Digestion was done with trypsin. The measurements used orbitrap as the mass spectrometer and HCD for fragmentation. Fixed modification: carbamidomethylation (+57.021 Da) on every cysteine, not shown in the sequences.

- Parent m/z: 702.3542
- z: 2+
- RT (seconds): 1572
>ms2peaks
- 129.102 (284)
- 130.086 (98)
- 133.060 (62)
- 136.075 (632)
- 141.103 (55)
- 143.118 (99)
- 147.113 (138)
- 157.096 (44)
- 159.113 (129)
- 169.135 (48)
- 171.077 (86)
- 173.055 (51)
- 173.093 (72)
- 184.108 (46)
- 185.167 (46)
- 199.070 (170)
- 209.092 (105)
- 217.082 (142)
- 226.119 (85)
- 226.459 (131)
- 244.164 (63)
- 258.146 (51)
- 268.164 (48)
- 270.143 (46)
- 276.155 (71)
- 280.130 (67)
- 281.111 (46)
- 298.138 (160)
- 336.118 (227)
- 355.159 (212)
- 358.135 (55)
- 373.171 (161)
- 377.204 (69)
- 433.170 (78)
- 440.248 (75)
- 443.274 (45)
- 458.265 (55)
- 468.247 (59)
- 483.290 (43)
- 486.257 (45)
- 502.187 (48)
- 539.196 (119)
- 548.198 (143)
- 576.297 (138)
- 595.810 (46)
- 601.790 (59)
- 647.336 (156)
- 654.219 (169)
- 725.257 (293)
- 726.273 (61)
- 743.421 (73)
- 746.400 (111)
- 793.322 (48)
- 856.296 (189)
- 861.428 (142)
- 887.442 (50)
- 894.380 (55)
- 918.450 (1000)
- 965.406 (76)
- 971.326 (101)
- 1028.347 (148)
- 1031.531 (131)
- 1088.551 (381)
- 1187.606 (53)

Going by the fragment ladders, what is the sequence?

The precursor ion (m/z 702.3542, charge 2+) has a neutral mass of 1402.694 Da.

From a start of water plus a proton (19.018), the y ions read from the C-terminal end:
y1 147.113: +128.095 = K
y2 276.155: +129.042 = E
y3 377.204: +101.049 = T
y5 576.297: +199.093 = maybe A + Q; order not shown
y6 647.336: +71.039 = A
y7 746.400: +99.064 = V
y8 861.428: +115.028 = D
y9 918.450: +57.022 = G
y10 1031.531: +113.081 = L/I
y11 1088.551: +57.020 = G
Spacing between the final y ion and MH+: 315.15 = a stretch that the mass alone does not identify

We read the b series from the N-terminus, starting from a proton (1.007):
b2 217.082: +216.075 = maybe D + T, or E + S; order not shown
b? 373.171: +156.089 = maybe R, or G + V; order not shown
b? 486.257: +113.086 = L/I

Joining the ladders at b 217.082 and y 1088.551: 99.08 = V

Putting the steps together: <216.075>VGLGDVA<199.093>TEK. This is not a full sequence. Each L may be isoleucine.

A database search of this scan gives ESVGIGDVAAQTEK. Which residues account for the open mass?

216.075 = ES (calculated 216.075)
199.093 = AQ (calculated 199.096)
Total: 1402.694 Da calculated, 1402.694 Da from the precursor.

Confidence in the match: high, 99%
What each peak is: 129.102 -> y1-H2O; 130.086 -> y1-NH3; 147.113 -> y1; 157.096 -> int. VG; 173.055 -> int. GD; 199.070 -> b2-H2O; 217.082 -> b2; 258.146 -> y2-H2O; 276.155 -> y2; 298.138 -> b3-H2O; 355.159 -> b4-H2O; 373.171 -> b4; 377.204 -> y3; 468.247 -> b5-H2O; 486.257 -> b5; 576.297 -> y5; 647.336 -> y6; 746.400 -> y7; 861.428 -> y8; 918.450 -> y9; 1031.531 -> y10; 1088.551 -> y11